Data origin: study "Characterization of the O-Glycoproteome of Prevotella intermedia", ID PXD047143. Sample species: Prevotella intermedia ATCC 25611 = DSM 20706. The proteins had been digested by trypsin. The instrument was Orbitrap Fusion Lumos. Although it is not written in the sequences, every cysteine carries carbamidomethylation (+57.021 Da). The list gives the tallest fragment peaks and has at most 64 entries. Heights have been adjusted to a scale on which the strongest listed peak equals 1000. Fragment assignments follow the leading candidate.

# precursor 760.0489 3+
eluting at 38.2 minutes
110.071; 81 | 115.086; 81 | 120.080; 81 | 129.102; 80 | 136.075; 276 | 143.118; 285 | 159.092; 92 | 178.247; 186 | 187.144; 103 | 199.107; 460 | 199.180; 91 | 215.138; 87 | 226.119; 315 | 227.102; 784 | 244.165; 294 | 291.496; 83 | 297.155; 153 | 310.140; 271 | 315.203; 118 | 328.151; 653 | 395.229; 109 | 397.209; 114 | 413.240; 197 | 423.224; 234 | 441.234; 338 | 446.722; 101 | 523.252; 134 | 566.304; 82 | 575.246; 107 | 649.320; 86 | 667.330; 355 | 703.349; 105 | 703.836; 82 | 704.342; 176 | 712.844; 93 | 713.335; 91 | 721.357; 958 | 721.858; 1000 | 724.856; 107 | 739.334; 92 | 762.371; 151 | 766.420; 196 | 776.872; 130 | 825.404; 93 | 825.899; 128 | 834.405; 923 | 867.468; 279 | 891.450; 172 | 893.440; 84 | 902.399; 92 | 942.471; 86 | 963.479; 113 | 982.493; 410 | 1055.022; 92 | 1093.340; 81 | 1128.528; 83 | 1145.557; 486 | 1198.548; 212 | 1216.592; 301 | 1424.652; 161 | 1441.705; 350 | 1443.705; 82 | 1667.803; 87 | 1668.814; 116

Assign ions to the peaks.
H immonium: 110.071
y1-H2O: 129.102
Y immonium: 136.075
a2: 143.118
internal TL-CO: 187.144
internal PE-CO: 199.107
internal TL: 215.138
internal PQ: 226.119
internal PE: 227.102
y2: 244.165
internal PQA: 297.155
internal PET-H2O: 310.140
y3: 315.203
internal PET: 328.151
b4: 397.209
internal IPET: 441.234
internal PEPQA: 523.252
y5: 566.304
internal PQAYD: 575.246
internal PETLPE: 667.330
y19^3+: 703.349
y13-NH3^2+: 712.844
y13^2+: 721.357
y13^2+ isotope: 721.858
y7: 766.420
y14-H2O^2+: 776.872
y15-H2O^2+: 825.404
y15-NH3^2+: 825.899
y15^2+: 834.405
y8: 867.468
y9: 982.493
y10-NH3: 1128.528
y10: 1145.557
y11: 1216.592
y13: 1441.705
y15: 1667.803
y15 isotope: 1668.814

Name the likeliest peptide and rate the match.
GIPETLPEPQAYDTSINHAPK, probability 99%